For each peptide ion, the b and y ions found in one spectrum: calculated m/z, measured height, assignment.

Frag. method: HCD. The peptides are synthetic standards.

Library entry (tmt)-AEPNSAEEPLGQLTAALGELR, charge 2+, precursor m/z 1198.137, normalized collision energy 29
175.119/19 y1
288.203/14 y2
301.207/19 b1
430.250/100 b2
474.267/13 y4
587.351/10 y5
641.346/10 b4
658.388/11 y6
728.378/12 b5
729.425/15 y7
799.415/16 b6
830.473/16 y8
928.457/31 b7
943.557/11 y9
983.516/16 y19++
1048.037/3 y20++
1057.500/78 b8
1071.616/6 y10
1128.637/20 y11
1267.637/14 b10
1324.658/7 b11
1338.774/80 y13
1452.717/9 b12
1467.817/28 y14
1565.801/7 b13
1596.859/15 y15
1666.849/7 b14
1667.896/15 y16
1737.886/9 b15
1754.928/7 y17
1808.923/6 b16
1966.024/42 y19

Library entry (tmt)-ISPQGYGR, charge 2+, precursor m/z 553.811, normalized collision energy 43
175.119/83 y1
343.254/83 b1
395.204/10 y3
430.286/100 b2
452.225/28 y4
580.284/8 y5
655.398/27 b4
677.337/87 y6
712.419/45 b5
764.369/58 y7

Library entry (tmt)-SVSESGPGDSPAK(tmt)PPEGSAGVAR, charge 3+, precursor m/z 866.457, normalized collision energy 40
175.119/19 y1
246.156/3 y2
317.202/29 b1
402.246/4 y4
416.271/18 b2
422.220/3 y9++
470.746/4 y10++
473.283/4 y5
503.303/15 b3
560.315/3 y6
617.337/29 y7
632.345/26 b4
649.375/5 y11++
719.377/18 b5
733.420/8 y13++
746.379/7 y8
776.399/20 b6
776.936/15 y14++
829.443/11 b13++
843.432/20 y9
911.486/2 y17++
930.473/4 b8
940.485/100 y10
983.513/1 y19++
1045.500/31 b9
1091.551/1 y21++
1132.532/9 b10
1229.585/1 b11
1297.743/3 y11
1300.622/5 b12
1368.780/3 y12
1465.832/4 y13
1552.865/4 y14

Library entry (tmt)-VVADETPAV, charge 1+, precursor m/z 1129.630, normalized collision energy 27
286.176/6 y3
329.239/12 b1
387.224/2 y4
428.307/16 b2
499.344/13 b3
614.371/34 b4
743.414/38 b5
801.399/1 y8
844.461/100 b6
941.514/2 b7
1012.551/12 b8

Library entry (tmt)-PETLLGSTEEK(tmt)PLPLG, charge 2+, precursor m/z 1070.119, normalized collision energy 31
286.176/25 y3
456.266/21 b2
496.313/7 y5
557.313/14 b3
670.397/23 b4
783.481/27 b5
822.466/60 b11++
840.503/7 b6
842.490/2 y14++
853.571/14 y6
870.993/14 b12++
927.535/100 b7
976.061/4 b14++
982.613/5 y7
1032.603/22 b15++
1111.656/3 y8
1157.625/4 b9
1212.704/2 y9
1286.668/11 b10
1299.736/4 y10
1356.757/13 y11
1469.841/5 y12
1582.925/2 y13
1643.926/5 b11

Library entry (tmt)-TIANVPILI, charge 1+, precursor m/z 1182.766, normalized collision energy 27
331.218/2 b1
444.302/5 b2
455.323/5 y4
515.339/7 b3
629.382/23 b4
728.450/100 b5
825.503/2 b6
938.587/11 b7
1051.671/14 b8

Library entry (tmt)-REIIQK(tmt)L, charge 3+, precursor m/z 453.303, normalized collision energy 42
132.102/9 y1
193.639/6 b1++
258.161/17 b2++
314.703/7 b3++
371.245/3 b4++
435.274/7 b5++
489.360/100 y2
515.314/7 b2
617.418/14 y3
628.398/6 b3
730.502/4 y4
741.482/4 b4
869.541/5 b5

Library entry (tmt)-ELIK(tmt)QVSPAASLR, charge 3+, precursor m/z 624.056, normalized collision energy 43
175.119/76 y1
288.203/9 y2
307.685/2 y6++
351.201/2 y7++
359.213/100 b1
375.235/6 y3
446.272/6 y4
471.823/39 b4++
472.297/75 b2
517.309/8 y5
535.852/47 b5++
585.381/57 b3
614.362/29 y6
628.903/23 b7++
643.393/5 y10++
677.429/2 b8++
699.935/2 y11++
701.394/25 y7
712.948/7 b9++
756.477/2 y12++
800.462/15 y8
928.521/14 y9
942.639/3 b4
1070.697/3 b5
1285.779/2 y10